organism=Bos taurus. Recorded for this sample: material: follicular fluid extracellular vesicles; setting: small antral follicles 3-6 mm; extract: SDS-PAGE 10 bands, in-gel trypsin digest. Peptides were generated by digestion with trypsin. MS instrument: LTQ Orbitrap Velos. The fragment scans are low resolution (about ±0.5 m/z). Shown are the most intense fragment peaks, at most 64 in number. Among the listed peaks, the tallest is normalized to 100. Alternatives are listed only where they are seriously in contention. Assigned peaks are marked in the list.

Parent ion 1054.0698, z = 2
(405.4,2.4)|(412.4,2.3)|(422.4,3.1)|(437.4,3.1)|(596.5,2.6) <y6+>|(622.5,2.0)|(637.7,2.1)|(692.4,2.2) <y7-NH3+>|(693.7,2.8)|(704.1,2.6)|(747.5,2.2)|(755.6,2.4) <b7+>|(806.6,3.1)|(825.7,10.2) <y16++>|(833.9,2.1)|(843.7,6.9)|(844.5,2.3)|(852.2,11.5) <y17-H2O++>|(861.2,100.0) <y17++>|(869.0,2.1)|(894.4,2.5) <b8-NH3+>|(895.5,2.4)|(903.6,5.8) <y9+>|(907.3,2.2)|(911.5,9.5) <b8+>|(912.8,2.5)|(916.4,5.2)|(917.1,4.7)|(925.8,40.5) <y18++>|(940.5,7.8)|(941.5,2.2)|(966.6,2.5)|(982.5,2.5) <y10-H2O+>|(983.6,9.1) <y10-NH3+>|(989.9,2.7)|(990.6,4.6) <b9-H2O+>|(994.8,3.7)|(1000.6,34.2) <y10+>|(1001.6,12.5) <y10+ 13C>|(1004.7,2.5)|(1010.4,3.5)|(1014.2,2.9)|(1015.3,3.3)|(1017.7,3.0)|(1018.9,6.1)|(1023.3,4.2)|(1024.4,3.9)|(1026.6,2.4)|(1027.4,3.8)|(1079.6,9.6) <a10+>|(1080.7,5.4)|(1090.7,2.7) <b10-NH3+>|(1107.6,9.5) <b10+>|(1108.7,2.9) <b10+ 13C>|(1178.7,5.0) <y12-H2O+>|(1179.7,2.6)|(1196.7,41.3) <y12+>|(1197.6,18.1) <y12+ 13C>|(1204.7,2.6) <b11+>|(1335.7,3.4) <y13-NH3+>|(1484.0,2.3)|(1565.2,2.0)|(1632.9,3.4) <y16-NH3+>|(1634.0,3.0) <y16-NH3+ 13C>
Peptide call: KEEAPSLRPVPPPISGGGYR
Est. probability: 99%
Modified residues: none
Precursor mass error: +1.4 ppm
Share of listed intensity explained: 74%
Bonds covered: 8 of 19
Stretches of unproven order: K1-E2, P5-L7, P9-V10, P12-I14, S15-R20